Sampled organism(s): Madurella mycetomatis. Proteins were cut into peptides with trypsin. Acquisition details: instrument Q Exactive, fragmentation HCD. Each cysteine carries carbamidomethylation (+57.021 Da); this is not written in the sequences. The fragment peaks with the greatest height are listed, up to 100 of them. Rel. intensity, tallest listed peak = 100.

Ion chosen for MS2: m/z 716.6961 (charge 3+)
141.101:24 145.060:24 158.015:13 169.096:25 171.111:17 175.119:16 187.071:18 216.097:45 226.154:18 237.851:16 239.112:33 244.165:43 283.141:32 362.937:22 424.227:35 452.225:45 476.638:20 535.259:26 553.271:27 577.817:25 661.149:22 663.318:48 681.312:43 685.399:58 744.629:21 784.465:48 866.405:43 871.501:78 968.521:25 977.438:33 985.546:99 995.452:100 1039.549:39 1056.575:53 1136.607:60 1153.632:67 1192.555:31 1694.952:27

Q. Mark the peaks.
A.
mz,ion
244.165,y2
685.399,y6
784.465,y7
871.501,y8
985.546,y9
1056.575,y10
1153.632,y11
145.060,b2
216.097,b3
452.225,b5
553.271,b6
866.405,b9
995.452,b10
226.154,y2-H2O
968.521,y9-NH3
1039.549,y10-NH3
1136.607,y11-NH3
535.259,b6-H2O
663.318,b7-H2O
977.438,b10-H2O
424.227,a5
141.101,int PA-CO
169.096,int PA
171.111,int AV
187.071,int GE
239.112,int HT
283.141,int PAN

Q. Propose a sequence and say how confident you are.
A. SGAVHTQQGEPANSVSRPTPK
Confidence: 0.99